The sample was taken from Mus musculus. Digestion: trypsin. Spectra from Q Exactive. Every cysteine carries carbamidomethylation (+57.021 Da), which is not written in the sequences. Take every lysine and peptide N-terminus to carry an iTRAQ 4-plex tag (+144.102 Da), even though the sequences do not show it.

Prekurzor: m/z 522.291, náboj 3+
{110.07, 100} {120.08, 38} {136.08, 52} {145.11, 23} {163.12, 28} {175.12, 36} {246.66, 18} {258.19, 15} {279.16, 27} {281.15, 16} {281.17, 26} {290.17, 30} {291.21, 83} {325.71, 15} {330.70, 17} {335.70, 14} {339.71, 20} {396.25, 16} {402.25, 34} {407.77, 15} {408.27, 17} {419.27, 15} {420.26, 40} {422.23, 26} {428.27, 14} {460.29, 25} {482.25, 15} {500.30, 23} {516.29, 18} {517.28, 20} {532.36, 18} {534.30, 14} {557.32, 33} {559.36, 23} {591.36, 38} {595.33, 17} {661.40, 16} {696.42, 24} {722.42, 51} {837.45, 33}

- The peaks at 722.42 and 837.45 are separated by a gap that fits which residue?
  The observed gap, 115.03, agrees with the residue mass of asparagine (N) with deamidation, 115.03.

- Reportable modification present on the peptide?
  Modified: yes (deamidation on N6).

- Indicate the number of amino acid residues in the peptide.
  Peptide length = 12 residues.

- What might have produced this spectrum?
  LYLGHN[Deamidated]YVTAIR
How sure: 0.99

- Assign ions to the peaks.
  175.12 y1 +R, 460.29 y4 +TAI, 559.36 y5 +V, 722.42 y6 +Y, 837.45 y7 +N[Deamidated], 258.19 b1 +L, 591.36 b4 +YLG, 422.23 b6^2 +HN[Deamidated], 516.29 precursor-H2O^3, 110.07 immonium H, 136.08 immonium Y, 145.11 whole tag

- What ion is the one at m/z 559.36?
  m/z 559.36, ion y5, the last 5 residues (VTAIR), charge 1+.